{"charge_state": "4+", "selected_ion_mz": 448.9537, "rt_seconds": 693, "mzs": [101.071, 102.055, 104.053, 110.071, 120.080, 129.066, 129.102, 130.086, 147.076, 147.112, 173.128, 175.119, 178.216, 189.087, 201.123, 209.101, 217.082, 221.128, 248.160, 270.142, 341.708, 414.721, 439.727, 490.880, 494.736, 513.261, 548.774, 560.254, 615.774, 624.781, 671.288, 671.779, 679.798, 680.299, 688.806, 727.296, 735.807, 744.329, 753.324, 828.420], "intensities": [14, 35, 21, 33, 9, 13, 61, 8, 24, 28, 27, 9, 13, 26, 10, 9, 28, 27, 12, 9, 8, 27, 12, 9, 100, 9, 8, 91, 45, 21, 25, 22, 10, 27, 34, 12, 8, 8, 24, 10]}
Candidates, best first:
#1 LSSEEQMC(+57.02)GTHRETK (99%)
Modified residues: carbamidomethylation on C8
Chemical formula: C70H117N23O28S2
Error: -1.3 ppm
Backbone bonds with an ion: 8 of 14
Precursor neutral mass: 1791.786 Da
Residues the ladder does not order: L1-S2, E5-Q6, G9-E13
Identified fragments:
101.071	Q immonium
102.055	E immonium
104.053	M immonium
110.071	H immonium
129.102	y1-H2O+
130.086	y1-NH3+
147.112	y1+
173.128	a2+
189.087	int. SE-CO
201.123	b2+
217.082	int. SE
248.160	y2+
270.142	b3-H2O+
414.721	y7++
494.736	y8++
560.254	y9++
615.774	y10-NH3++
679.798	y11-H2O++
680.299	y11-NH3++
688.806	y11++
744.329	y12-H2O++
753.324	y12++

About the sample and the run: Experimental condition: run type: standard; material: synthetic tryptic peptide pool. The spectra come from Orbitrap Fusion ETD, and fragmentation was by HCD. Source: synthetic peptides.